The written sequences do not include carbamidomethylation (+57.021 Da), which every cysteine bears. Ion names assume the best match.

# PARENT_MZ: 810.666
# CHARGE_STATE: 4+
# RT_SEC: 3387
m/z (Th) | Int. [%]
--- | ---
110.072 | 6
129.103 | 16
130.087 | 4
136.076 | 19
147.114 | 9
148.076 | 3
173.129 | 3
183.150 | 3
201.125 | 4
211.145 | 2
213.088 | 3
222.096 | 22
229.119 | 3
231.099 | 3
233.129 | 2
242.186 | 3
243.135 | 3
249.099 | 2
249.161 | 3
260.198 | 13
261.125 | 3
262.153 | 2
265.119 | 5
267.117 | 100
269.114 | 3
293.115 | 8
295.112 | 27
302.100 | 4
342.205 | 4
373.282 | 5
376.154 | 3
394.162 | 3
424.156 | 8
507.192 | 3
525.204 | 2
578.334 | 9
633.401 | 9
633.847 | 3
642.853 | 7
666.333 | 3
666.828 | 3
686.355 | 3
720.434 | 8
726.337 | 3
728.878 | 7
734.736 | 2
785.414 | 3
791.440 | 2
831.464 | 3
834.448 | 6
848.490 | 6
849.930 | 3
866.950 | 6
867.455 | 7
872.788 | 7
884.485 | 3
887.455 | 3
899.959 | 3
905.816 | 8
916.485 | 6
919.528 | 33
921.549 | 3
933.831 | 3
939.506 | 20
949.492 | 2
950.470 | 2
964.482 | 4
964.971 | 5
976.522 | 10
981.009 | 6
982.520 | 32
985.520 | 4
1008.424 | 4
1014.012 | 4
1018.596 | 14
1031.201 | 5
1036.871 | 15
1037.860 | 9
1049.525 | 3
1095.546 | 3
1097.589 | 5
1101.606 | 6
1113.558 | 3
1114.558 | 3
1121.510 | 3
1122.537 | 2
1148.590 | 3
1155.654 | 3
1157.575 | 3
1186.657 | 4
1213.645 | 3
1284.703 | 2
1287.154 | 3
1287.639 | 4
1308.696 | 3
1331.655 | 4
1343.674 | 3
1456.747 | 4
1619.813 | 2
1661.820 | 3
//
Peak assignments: y1+ +K = 147.114, y2+ +L = 260.198, y3+ +I = 373.282, y5+ +PY = 633.401, y6+ +S = 720.434, y7+ +Q = 848.490, y8+ +A = 919.528, y9+ +V = 1018.596, y10+ +H = 1155.654, y10++ = 578.334, y11+ +E = 1284.703, y11++ = 642.853, y13+ +GD = 1456.747, y13++ = 728.878, y14+ +Y = 1619.813, y15++ +L = 866.950, y16++ +V = 916.485, y17++ +E = 981.009, y19++ +KI = 1101.606, y19+++ = 734.736, y21++ +GL = 1186.657, y21+++ = 791.440, y22+++ +E = 834.448, y23++ +D = 1308.696, y23+++ = 872.788, y24+++ +V = 905.816, y25+++ +T = 939.506, y26+++ +E = 982.520, y27+++ +Y = 1036.871, b2+ +MY = 295.112, b3+ +E = 424.156, b4+ +T = 525.204, y1-H2O+ = 129.103, y1-NH3+ = 130.087, y2-H2O+ = 242.186, y7-NH3+ = 831.464, y11-H2O++ = 633.847, b4-H2O+ = 507.192, a2+ = 267.117, internal TV-CO = 173.129, internal TV = 201.125, internal ET-H2O = 213.088, internal EV = 229.119, internal ET = 231.099, internal PY-CO = 233.129, internal IE = 243.135, internal PY = 261.125, internal YE-CO = 265.119, internal YE = 293.115, internal DEG = 302.100, internal IEV = 342.205, internal YET-H2O = 376.154, internal YET = 394.162, imm. H = 110.072, imm. Y = 136.076, y15++ 13C = 867.455
Putative peptide: MYETVDEGLKIEVLYGDEHVAQSPYILK
Confidence: 99%
Mods: none
Theoretical neutral mass: 3238.6108 Da
Organism: Homo sapiens

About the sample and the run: Sample: Homo sapiens. Protease: trypsin. The method of fragmentation was HCD.